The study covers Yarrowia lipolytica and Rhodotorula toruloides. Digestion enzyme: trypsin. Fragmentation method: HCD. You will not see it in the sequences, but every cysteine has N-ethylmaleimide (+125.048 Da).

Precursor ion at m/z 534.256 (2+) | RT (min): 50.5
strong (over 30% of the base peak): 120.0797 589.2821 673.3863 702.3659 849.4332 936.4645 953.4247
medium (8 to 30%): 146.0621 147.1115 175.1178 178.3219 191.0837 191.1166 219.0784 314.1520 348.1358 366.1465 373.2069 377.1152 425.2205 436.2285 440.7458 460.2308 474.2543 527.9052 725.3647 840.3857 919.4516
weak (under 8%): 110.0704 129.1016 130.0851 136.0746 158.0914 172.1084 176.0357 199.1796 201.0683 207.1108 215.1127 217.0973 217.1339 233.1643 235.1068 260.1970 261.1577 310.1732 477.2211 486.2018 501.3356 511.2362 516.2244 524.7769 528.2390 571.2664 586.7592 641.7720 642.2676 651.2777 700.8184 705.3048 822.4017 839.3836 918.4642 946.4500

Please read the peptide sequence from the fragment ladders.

In neutral form, the 2+ precursor at m/z 534.256 has a mass of 1066.497 Da.

y series from the C-terminal end, starting value H2O + H+ (19.018):
y1 147.1115: +128.0937 = K
y3 373.2069: +226.0954 = tentatively E + P, order unknown
y4 474.2543: +101.0474 = T
y5 589.2821: +115.0278 = D
y6 702.3659: +113.0838 = L/I
y7 849.4332: +147.0673 = F
y8 936.4645: +87.0313 = S
Going from the last y ion to the whole peptide (MH+): 131.04 = M

b series, reading in from the N-terminus, initial value a proton (1.007):
b2 219.0784: +218.0711 = tentatively A + M(+15.99), or M + S, order unknown
b3 366.1465: +147.0681 = F

These steps get as far as MSFLDT[gap 226.0954]K, leaving the gaps open. L is written for L/I.

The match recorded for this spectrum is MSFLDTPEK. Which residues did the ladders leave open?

- PE: calculated 226.095, observed 226.0954
Its calculated mass is 1066.500 Da, and the precursor gives 1066.497.

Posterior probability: 99%
Fragment annotation:
147.11 → y1
373.21 → y3
474.25 → y4
589.28 → y5
702.37 → y6
849.43 → y7
425.22 → y7++
936.46 → y8
219.08 → b2
366.15 → b3
129.10 → y1-H2O
130.09 → y1-NH3
571.27 → y5-H2O
201.07 → b2-H2O
348.14 → b3-H2O
191.08 → a2
207.11 → internal SF-CO
217.10 → internal SF-H2O
233.16 → internal FL-CO
235.11 → internal SF
261.16 → internal FL
120.08 → imm F